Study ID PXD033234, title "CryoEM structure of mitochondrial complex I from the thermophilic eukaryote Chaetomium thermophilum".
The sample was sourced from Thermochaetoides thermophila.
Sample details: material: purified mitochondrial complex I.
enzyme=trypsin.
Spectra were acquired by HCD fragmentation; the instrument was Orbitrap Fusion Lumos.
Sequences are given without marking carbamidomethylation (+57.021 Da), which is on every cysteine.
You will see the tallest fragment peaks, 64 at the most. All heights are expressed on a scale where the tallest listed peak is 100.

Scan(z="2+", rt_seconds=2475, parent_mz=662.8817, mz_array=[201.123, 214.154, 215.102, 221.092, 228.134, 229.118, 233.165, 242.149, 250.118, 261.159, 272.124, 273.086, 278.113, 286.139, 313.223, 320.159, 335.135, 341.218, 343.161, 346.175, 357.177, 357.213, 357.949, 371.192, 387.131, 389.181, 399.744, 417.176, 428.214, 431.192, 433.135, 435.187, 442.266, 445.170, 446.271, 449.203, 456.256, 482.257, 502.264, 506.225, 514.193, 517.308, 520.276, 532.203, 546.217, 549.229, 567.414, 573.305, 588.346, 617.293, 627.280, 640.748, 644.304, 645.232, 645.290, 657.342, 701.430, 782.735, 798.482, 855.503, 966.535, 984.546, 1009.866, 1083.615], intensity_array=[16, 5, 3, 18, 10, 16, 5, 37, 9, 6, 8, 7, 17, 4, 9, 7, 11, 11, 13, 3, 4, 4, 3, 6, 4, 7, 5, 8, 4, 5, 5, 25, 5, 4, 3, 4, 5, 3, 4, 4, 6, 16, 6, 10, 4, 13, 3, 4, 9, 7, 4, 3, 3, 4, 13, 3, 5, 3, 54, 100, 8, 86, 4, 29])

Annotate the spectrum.
int. VT 201.123, a3 214.154, int. VE 229.118, b3 242.149, int. VEG 286.139, a4 313.223, b4 341.218, y8^2+ 399.744, y4 446.271, y5 517.308, y6 588.346, y7 701.430, y8 798.482, y9 855.503, y10-18 966.535, y10 984.546, y11 1083.615

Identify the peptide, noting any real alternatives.
AGIVEGPLAAVTAR
Assignment confidence: 0.99
Next best: none in contention

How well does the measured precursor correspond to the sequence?
By calculation the m/z is 662.8828, which means an error of -1.7 ppm.